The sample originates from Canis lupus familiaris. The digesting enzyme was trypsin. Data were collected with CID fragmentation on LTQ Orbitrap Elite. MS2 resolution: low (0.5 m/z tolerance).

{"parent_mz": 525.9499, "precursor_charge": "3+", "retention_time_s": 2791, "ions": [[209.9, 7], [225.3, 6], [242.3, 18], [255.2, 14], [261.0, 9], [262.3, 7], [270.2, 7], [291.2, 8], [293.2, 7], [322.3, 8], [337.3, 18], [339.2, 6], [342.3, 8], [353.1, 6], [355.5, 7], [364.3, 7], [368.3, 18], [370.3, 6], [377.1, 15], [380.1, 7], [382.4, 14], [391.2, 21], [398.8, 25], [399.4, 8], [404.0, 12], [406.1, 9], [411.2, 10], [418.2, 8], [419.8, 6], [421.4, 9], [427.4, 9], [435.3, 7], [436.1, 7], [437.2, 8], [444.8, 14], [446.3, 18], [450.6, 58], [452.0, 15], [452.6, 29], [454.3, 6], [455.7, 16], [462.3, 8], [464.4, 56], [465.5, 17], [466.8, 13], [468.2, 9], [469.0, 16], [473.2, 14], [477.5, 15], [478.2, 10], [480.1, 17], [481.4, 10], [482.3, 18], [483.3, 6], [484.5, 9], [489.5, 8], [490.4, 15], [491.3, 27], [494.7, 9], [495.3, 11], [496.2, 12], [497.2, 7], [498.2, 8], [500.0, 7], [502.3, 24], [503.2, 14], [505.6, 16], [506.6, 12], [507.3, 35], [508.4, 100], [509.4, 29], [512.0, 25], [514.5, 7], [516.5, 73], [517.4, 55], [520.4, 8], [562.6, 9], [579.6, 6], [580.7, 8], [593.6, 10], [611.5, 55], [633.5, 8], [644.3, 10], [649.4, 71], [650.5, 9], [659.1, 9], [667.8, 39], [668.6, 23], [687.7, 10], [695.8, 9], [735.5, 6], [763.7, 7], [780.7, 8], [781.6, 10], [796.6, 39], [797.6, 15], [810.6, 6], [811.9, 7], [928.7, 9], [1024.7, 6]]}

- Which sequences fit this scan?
  - LKIPTNIFEEESR (confidence 99%)

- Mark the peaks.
  262.3 [y2]; 649.4 [y5]; 796.6 [y6]; 398.8 [y6 2+]; 611.5 [y10 2+]; 242.3 [b2]; 355.5 [b3]; 452.6 [b4]; 780.7 [b7]; 464.4 [b8 2+]; 593.6 [b10 2+]; 225.3 [b2-NH3]; 391.2 [y3 or b7 2+]; 455.7 [y7 2+ or b8-H2O 2+]; 667.8 [y11 2+ or b6]; 650.5 [y5 iso1]; 797.6 [y6 iso1]